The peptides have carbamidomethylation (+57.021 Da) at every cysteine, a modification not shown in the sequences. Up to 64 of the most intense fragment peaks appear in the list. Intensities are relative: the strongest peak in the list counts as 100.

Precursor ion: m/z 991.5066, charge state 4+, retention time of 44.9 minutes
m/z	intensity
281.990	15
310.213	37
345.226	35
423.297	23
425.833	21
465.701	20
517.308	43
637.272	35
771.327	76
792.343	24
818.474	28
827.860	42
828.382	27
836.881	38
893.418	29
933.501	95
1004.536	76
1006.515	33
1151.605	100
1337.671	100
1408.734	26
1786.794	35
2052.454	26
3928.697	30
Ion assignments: y13 at 1337.671 | y11 at 1151.605 | y9 at 933.501 | b15-H2O(2+) at 771.327 | y10 at 1004.536 | y5 at 517.308 | b16-H2O(2+) at 827.860 | b16(2+) at 836.881 | internal PLV at 310.213 | y3 at 345.226 | b17(2+) at 893.418 | y8 at 818.474 | internal IPLV at 423.297
Top hit: AQGAGFHMSQQEEASLIPLVLVFTAGEFADSTLTAIGR (prob. 90%)
PTMs: none; Elemental formula: C176H276N46O56S; Precursor mass error: +2.2 ppm; Explained intensity: 71%; Measured neutral mass: 3961.997 Da

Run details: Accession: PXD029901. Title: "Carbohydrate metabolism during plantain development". Sampled organism(s): Musa AAB Group. Sample details: material: fruit pulp; extract: phenol extraction, ammonium acetate precipitation, tryptic digest. Proteins were digested with trypsin. MS instrument: Q Exactive.